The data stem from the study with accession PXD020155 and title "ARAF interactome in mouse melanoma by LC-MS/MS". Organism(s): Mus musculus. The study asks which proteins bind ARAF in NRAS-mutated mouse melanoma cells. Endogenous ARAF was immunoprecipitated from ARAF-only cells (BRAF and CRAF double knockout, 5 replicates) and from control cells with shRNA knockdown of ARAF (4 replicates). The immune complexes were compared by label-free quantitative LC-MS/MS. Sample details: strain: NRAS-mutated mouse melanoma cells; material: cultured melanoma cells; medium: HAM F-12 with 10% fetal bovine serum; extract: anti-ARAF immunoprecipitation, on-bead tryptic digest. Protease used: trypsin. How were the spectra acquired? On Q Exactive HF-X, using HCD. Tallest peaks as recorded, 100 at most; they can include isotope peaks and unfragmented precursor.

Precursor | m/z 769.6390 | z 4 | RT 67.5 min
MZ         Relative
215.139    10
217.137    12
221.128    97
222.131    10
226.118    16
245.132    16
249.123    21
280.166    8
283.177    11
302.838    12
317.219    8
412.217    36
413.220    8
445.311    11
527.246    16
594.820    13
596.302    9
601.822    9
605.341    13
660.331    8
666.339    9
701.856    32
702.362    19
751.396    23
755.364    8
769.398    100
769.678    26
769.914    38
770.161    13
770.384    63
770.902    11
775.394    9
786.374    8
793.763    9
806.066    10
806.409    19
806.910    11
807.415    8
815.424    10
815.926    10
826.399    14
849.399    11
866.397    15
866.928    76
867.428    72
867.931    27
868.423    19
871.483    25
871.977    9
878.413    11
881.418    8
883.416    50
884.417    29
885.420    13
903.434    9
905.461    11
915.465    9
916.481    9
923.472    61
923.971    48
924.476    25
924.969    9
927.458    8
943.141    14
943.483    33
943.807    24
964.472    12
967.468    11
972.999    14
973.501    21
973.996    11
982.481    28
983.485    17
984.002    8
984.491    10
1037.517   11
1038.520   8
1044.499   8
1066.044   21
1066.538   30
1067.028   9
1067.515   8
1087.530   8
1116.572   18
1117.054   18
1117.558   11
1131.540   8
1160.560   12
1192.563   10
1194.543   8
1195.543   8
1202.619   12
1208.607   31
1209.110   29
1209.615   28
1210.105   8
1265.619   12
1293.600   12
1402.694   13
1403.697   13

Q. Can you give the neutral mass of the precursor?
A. The calculation (m/z − 1.00728) × 4 returns 3074.527 Da.

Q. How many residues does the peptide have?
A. Length: 29 residues.

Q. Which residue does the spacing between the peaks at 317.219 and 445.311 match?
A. The difference is 128.092, which corresponds to lysine (K), residue mass 128.095.

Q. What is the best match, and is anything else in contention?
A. TFPTVNPSTGEVICQVAEGNKEDVDKAVK
Match confidence: high

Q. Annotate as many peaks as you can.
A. [(317.219, "y3"), (445.311, "y4"), (1202.619, "y11"), (601.822, "y11++"), (666.339, "y12++"), (1402.694, "y13"), (701.856, "y13++"), (751.396, "y14++"), (815.424, "y15++"), (866.928, "y16++"), (923.472, "y17++"), (972.999, "y18++"), (1037.517, "y19++"), (1066.044, "y20++"), (1116.572, "y21++"), (1208.607, "y23++"), (806.066, "y23+++"), (1265.619, "y24++"), (943.141, "y27+++"), (249.123, "b2"), (660.331, "b6"), (1131.540, "b11"), (806.409, "y15-H2O++"), (964.472, "y18-NH3++"), (826.399, "b8-H2O"), (927.458, "b9-H2O"), (221.128, "a2"), (412.217, "int(PTVN)"), (596.302, "int(PTVNPS)"), (222.131, "a2 isotope"), (413.220, "int(PTVN) isotope"), (702.362, "y13++ isotope"), (806.910, "y15-H2O++ isotope"), (807.415, "y15-H2O++ 2nd isotope"), (815.926, "y15++ isotope"), (867.428, "y16++ isotope"), (867.931, "y16++ 2nd isotope"), (923.971, "y17++ isotope"), (924.476, "y17++ 2nd isotope"), (924.969, "y17++ 3rd isotope"), (943.483, "y27+++ isotope"), (973.501, "y18++ isotope"), (973.996, "y18++ 2nd isotope"), (1066.538, "y20++ isotope"), (1209.110, "y23++ isotope"), (1209.615, "y23++ 2nd isotope"), (1403.697, "y13 isotope")]

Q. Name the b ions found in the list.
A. b2, b6 and b11.